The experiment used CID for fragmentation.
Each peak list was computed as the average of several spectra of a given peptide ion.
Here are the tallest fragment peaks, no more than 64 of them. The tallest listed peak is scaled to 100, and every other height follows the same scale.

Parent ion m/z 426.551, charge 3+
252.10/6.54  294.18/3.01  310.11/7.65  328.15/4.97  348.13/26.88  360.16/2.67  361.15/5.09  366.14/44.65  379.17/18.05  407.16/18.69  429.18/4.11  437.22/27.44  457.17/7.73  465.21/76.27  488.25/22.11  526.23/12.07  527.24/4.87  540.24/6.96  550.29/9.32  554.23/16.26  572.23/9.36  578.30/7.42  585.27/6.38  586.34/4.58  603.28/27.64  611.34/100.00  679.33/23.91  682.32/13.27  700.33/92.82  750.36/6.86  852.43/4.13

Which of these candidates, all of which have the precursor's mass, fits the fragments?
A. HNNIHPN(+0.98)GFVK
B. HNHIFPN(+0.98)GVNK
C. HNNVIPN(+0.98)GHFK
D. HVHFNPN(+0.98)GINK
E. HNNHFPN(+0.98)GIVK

Answer: C
How many b and y ions does each candidate match? 2 for A, 1 for B, 8 for C, 0 for D and 2 for E.

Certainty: 99%
Assignments:
b(2): 252.10
y(2): 294.18
N(+0.98)GH internal: 310.11
NNV internal: 328.15
b(3)-H2O: 348.13
b(3): 366.14
PN(+0.98)GH internal: 407.16
a(4): 437.22
N(+0.98)GHF internal: 457.17
b(4): 465.21
y(4): 488.25
a(5): 550.29
PN(+0.98)GHF internal: 554.23
b(5): 578.30
y(5): 603.28
y(6): 700.33